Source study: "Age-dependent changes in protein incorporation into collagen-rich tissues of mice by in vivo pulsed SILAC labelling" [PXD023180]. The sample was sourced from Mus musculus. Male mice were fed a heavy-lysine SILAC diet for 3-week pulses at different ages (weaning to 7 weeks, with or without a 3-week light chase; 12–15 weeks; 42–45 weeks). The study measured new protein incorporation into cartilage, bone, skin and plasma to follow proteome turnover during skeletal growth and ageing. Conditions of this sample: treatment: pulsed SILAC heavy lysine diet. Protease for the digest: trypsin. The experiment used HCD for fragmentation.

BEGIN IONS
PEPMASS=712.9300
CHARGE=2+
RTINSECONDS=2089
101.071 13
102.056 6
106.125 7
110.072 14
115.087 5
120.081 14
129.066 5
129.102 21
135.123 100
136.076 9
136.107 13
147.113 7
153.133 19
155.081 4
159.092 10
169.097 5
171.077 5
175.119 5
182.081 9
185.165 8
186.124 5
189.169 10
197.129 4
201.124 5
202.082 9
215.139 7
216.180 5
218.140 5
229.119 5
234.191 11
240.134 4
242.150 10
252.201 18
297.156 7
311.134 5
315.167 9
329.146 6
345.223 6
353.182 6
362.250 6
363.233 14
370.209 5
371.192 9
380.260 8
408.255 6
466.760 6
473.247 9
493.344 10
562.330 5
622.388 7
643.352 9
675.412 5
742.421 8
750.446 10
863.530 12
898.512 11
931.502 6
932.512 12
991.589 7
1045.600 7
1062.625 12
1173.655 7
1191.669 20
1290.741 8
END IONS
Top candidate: K[Label:13C(6)]VEAQLQELQVK[Label:13C(6)]
Assignment confidence: 0.99
Molecular formula: C50[13C]12H109N17O20
Theoretical neutral mass: 1423.8437 Da
Precursor error: +1.2 ppm
Backbone bonds with an ion: 11 of 11
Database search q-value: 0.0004
Source protein: Myosin-9 (Myh9, Q8VDD5)
Position in protein: 1249-1260
Neutral mass: 1423.845 Da
Peak annotations:
immonium Q 101.07
immonium E 102.06
y1-H2O 135.12
y1-NH3 136.11
y1 153.13
b2-H2O 216.18
b2 234.19
y2 252.20
int EAQ-H2O 311.13
int EAQ 329.15
b3-H2O 345.22
int LQE-H2O 353.18
y3-H2O 362.25
b3 363.23
int QLQ 370.21
int LQE 371.19
y3 380.26
b8(2+) 466.76
y4 493.34
b5 562.33
y5 622.39
b6 675.41
y6 750.45
y7 863.53
b8 932.51
y8 991.59
b9 1045.60
y9 1062.63
b10 1173.66
y10 1191.67
y11 1290.74